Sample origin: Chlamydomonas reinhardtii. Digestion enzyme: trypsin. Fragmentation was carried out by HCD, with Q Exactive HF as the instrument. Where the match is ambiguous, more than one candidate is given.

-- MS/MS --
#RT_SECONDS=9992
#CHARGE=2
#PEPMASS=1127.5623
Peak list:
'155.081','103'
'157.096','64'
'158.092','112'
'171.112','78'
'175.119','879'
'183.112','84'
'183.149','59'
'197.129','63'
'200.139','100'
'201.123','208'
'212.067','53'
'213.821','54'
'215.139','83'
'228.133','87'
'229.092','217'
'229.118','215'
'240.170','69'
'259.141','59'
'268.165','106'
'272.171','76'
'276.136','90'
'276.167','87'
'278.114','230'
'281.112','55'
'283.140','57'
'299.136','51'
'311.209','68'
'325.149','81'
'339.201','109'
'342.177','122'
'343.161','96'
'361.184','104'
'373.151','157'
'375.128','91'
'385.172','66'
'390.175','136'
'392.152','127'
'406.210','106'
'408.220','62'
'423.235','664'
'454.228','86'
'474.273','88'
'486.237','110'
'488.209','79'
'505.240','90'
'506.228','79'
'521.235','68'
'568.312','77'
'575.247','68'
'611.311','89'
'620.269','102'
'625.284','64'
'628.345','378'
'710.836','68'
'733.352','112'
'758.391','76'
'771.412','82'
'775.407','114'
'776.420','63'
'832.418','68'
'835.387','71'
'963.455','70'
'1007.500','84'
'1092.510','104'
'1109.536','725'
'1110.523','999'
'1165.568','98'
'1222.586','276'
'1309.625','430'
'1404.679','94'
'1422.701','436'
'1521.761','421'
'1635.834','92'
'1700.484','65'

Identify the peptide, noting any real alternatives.
DLYNNIVLSGGTTMFPGIADR
Probability correct: 98%

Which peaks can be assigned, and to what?
155.08	int(PG)
158.09	y1-NH3
171.11	int(GI)
175.12	y1
200.14	int(NI-CO)
201.12	a2
228.13	int(NI)
229.09	int(NN)
229.12	b2
268.17	int(PGI)
278.11	int(YN)
339.20	int(PGIA)
342.18	int(NNI)
361.18	y3
454.23	int(PGIAD)
474.27	y4
488.21	b4-H2O
505.24	int(LYNN)
506.23	b4
611.31	y6-NH3
620.27	b5
628.35	y6
733.35	b6
758.39	y7-NH3
775.41	y7
832.42	b7
1007.50	y9
1165.57	y11
1222.59	y12
1309.63	y13
1404.68	y14-H2O
1422.70	y14
1521.76	y15

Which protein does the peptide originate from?
Actin (P53498), residues 294 to 314.

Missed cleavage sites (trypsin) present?
Missed sites: 0.

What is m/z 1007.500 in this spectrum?
m/z 1007.500 is y9: the last 9 residues (TMFPGIADR), charge 1+.

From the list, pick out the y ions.
y1, y3, y4, y6, y7, y9, y11, y12, y13, y14 and y15.